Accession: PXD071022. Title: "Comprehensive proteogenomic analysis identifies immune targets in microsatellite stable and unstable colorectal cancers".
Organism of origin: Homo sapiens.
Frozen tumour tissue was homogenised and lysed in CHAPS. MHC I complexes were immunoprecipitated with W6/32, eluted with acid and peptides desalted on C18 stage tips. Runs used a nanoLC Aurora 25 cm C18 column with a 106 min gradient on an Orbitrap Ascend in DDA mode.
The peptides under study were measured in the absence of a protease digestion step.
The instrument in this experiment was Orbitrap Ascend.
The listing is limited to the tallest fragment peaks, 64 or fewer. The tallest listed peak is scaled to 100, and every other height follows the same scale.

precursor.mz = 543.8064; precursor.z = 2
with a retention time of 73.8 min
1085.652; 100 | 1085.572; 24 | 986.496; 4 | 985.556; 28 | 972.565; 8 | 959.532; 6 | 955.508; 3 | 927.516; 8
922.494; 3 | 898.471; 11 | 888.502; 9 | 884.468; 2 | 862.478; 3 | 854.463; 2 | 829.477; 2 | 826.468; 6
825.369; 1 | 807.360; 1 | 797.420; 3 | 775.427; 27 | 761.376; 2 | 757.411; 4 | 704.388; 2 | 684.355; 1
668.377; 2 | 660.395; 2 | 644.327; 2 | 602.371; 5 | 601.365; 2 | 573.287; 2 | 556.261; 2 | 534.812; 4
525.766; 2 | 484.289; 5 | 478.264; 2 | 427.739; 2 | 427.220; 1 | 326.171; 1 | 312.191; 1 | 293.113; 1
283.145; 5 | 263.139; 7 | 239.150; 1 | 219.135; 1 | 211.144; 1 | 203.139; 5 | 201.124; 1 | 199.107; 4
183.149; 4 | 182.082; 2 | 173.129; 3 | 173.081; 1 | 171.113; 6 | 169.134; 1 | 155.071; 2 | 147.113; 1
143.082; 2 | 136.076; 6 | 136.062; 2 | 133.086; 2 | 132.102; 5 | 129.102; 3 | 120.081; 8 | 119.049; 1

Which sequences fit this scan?
  TPLDEKSLAL	99%

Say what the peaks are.
y1 (132.102), y2 (203.139), y6 (660.395), y7 (775.427), y8 (888.502), y9 (985.556), b2 (199.107), b3 (312.191), b4 (427.220), b5 (556.261), b6 (684.355), b8 (884.468), b9 (955.508), y7-H2O (757.411), a2 (171.113), a9 (927.516), internal-PLD (326.171)

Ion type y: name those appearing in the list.
y1, y2, y6, y7, y8 and y9.

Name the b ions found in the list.
b2, b3, b4, b5, b6, b8 and b9.

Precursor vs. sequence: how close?
+1.3 ppm, based on a calculated m/z of 543.8057.

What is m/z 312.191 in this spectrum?
Peak at m/z 312.191, assigned b3: the first 3 residues (TPL), charge 1+.